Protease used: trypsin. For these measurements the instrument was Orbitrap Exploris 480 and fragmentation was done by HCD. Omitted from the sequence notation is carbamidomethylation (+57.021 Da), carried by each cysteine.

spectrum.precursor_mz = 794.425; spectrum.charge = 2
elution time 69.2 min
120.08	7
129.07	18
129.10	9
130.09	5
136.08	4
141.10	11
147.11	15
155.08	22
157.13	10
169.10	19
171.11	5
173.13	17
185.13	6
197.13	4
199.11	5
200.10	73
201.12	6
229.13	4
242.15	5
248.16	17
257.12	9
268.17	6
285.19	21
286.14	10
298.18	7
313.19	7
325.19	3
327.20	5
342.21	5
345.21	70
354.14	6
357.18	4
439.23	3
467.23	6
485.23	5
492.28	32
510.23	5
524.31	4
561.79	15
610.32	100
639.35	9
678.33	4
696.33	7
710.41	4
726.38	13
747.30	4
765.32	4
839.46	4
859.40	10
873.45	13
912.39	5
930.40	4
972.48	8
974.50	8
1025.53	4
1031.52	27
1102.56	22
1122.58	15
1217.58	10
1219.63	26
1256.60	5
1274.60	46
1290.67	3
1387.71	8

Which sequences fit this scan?
SLPAPPWESVYLTK
Confidence: secure, 99%

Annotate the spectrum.
129.10 is y1-H2O | 130.09 is y1-NH3 | 136.08 is immonium Y | 147.11 is y1 | 173.13 is a2 | 201.12 is b2 | 248.16 is y2 | 298.18 is b3 | 510.23 is internal-PPWE | 524.31 is y4 | 561.79 is y9 2+ | 610.32 is y10 2+ | 678.33 is internal-PAPPWE | 696.33 is internal-PPWESV | 710.41 is y6 | 839.46 is y7 | 1025.53 is y8 | 1122.58 is y9 | 1219.63 is y10 | 1290.67 is y11

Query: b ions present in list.
b2 and b3.

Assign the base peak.
m/z 610.32 = y10 2+; the last 10 residues (PPWESVYLTK), charge 2+.

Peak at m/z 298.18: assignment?
Peak m/z 298.18 -> b3: the first 3 residues (SLP), charge 1+.

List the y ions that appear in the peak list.
y1, y2, y4, y6, y7, y8, y9, y10 and y11.